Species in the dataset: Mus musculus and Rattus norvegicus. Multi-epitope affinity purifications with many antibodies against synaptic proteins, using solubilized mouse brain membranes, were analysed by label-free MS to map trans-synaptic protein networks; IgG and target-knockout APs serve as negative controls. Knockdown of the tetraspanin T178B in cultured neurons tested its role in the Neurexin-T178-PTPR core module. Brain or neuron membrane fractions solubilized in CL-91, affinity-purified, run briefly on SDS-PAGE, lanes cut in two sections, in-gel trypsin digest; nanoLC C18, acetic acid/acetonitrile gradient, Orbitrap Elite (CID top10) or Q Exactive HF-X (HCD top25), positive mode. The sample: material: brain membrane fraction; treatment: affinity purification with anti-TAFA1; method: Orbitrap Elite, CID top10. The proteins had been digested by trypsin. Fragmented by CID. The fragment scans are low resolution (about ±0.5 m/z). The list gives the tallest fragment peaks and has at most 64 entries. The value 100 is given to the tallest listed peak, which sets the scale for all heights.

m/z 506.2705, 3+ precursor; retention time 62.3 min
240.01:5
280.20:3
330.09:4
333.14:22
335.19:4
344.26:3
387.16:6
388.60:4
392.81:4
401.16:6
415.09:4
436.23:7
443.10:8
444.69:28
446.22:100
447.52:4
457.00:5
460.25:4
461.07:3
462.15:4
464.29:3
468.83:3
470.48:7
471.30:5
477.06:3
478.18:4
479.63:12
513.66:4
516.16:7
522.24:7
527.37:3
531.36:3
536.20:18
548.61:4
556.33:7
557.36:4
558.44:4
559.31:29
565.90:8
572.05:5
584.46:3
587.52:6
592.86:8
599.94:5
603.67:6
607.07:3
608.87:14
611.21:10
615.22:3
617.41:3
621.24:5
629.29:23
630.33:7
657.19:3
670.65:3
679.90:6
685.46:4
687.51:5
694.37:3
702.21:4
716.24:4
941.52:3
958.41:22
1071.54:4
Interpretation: GTVEELSNQILSAR
Probability correct: 99%
Alternative assignments: n/a
Mods: none
Elemental formula: C63H109N19O24
Intensity explained: 59%
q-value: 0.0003
Measured neutral mass: 1515.790 Da
Order taken from the database: G1-T2, V3-E4, S12-R14
Peaks accounted for: 333.14 y3, 387.16 b4, 401.16 y7++, 444.69 y8++, 446.22 y4, 479.63 b9++, 516.16 b5, 536.20 b10++, 559.31 y5, 565.90 y10++, 611.21 b6-H2O, 629.29 b6, 679.90 y12++, 687.51 y6, 716.24 b7, 958.41 b9, 1071.54 b10